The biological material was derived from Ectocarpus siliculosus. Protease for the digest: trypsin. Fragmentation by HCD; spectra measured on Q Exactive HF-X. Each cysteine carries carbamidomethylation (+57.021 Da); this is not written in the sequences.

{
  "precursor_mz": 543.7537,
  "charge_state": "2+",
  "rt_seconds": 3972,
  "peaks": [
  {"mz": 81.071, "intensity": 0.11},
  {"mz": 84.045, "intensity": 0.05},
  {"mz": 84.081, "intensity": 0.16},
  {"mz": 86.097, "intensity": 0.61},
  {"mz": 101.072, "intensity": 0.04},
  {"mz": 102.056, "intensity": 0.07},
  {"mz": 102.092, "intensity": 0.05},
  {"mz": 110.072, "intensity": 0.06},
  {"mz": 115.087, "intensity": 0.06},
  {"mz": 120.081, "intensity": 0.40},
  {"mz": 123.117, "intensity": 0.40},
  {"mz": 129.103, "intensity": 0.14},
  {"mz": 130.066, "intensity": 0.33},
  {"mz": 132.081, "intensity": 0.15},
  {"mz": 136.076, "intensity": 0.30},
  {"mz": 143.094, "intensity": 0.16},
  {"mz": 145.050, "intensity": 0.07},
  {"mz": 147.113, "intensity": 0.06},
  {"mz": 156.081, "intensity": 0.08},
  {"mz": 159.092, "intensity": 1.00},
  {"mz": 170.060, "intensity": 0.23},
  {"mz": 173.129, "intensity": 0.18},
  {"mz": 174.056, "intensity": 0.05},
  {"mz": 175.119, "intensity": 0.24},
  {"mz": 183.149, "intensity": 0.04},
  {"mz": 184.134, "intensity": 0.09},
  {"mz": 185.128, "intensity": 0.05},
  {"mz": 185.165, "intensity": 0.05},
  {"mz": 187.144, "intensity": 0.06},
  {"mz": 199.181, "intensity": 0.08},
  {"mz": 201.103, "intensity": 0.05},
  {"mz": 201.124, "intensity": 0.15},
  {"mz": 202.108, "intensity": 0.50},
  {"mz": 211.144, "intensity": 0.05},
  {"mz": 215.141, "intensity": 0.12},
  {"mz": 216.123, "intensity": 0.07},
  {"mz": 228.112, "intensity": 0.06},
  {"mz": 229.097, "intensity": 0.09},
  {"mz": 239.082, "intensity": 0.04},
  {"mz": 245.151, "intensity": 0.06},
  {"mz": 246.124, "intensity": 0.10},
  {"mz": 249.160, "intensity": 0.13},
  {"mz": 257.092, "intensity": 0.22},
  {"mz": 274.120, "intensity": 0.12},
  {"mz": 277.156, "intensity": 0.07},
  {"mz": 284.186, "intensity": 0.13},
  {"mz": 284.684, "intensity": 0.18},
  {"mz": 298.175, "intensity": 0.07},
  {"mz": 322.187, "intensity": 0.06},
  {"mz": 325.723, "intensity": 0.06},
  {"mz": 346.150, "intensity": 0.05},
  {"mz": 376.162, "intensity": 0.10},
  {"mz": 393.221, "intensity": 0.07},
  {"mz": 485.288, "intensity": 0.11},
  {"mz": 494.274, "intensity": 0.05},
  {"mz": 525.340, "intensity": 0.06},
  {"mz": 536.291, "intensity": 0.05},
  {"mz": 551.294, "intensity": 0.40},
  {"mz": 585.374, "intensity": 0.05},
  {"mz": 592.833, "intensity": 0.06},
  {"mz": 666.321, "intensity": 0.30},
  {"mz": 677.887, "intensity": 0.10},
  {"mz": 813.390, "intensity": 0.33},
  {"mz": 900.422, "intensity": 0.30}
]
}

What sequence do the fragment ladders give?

The precursor at m/z 543.7537, charge 2+, has a neutral mass of 1085.493 Da.

In the y series, reading runs from the C-terminus and begins at water plus a proton (19.018):
y1 175.119: +156.101 = R
y2 322.187: +147.068 = F
y3 393.221: +71.034 = A
y4 494.274: +101.053 = T
y5 551.294: +57.020 = G
y6 666.321: +115.027 = D
y7 813.390: +147.069 = F
y8 900.422: +87.032 = S
End of the y ladder to MH+: 186.08 = W

The peptide in the match is WSFDGTAFR, at 1085.493 Da by calculation.

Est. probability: 99%
Interpreted peaks:
immonium W	159.092
y5	551.294
immonium F	120.081
y7	813.390
y8	900.422
y6	666.321
y1	175.119
b2	274.120
a2	246.124
y3	393.221
y2	322.187
y4	494.274